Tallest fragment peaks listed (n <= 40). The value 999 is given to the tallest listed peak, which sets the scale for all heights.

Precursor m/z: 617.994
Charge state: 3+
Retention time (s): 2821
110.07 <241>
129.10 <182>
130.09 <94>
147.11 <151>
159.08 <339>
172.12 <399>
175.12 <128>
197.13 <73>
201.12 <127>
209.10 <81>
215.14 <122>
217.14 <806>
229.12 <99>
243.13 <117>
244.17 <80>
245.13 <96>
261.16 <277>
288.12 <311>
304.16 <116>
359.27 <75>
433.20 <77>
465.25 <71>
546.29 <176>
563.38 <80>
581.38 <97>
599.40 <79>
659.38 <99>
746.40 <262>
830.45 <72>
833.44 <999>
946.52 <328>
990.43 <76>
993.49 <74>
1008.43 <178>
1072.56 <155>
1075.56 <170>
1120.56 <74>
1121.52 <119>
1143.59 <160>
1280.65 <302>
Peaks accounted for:
| m/z | ion |
|---|---|
| 147.11 | y1 +K |
| 359.27 | y3 +LV |
| 244.17 | y4²⁺ +Q |
| 1072.56 | y10 |
| 1143.59 | y11 +A |
| 1280.65 | y12 +H |
| 245.13 | b2 +MI |
| 129.10 | y1-H2O |
| 130.09 | y1-NH3 |
| 217.14 | a2 |
| 465.25 | int(EVVH) |
Proposed sequence: MIEVVHAGNADDIQLVK
Match probability: 99%
Intensity explained: 29% | Backbone bonds with an ion: 7 of 16 | Protein: Odorant binding protein 2 precursor (Obp2, A0A8U0WQ64) | Species: Apis mellifera | Order not fixed by the main ion series: M1-I2, E3-V5, G8-I13, L15-V16

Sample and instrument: Sample origin: Apis mellifera. Digestion of the proteins employed trypsin. Instrument for these spectra: Q Exactive.